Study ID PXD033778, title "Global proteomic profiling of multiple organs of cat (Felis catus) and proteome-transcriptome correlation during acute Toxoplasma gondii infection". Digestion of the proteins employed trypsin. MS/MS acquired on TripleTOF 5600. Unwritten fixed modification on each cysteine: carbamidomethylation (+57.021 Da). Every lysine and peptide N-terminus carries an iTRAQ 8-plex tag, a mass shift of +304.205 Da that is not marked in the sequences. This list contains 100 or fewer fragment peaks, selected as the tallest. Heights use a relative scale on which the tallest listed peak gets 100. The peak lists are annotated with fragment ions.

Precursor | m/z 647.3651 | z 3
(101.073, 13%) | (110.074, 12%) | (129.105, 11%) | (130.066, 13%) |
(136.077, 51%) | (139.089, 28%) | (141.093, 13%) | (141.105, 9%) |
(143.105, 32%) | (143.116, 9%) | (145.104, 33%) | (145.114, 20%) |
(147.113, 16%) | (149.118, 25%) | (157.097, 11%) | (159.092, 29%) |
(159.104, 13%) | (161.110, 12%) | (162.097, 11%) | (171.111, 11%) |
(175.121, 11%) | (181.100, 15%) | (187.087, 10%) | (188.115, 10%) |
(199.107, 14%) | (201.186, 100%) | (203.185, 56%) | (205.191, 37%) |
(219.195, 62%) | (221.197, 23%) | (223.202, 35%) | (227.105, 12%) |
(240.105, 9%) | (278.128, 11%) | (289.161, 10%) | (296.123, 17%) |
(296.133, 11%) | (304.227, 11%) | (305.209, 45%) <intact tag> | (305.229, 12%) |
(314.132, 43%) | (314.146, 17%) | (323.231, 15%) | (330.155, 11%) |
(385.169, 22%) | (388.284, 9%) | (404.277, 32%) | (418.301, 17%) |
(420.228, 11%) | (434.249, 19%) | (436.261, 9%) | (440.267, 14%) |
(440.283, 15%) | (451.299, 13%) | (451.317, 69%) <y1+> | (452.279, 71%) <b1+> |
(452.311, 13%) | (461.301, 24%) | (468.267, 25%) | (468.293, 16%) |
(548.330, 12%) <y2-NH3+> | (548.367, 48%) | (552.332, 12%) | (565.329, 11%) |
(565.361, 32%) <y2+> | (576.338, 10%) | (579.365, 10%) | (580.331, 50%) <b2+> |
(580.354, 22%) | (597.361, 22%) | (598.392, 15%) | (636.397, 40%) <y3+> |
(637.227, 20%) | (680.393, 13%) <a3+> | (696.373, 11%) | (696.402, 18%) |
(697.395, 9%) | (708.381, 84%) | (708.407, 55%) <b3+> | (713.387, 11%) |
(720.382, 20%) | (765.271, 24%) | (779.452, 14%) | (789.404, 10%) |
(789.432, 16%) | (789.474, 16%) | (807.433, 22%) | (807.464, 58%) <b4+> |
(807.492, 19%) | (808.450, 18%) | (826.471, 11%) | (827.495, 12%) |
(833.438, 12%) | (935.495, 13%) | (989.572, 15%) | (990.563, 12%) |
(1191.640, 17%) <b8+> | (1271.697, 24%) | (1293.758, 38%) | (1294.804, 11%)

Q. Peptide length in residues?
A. Length: 12 residues.

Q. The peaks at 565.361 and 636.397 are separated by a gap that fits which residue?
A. The spacing comes out at 71.036. That corresponds to alanine (A), residue mass 71.037.

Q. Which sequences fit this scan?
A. FQQVPTDALANK (prob. 99%)

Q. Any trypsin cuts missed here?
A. None present.

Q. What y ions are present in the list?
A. y1, y2 and y3.

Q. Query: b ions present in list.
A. b1, b2, b3, b4 and b8.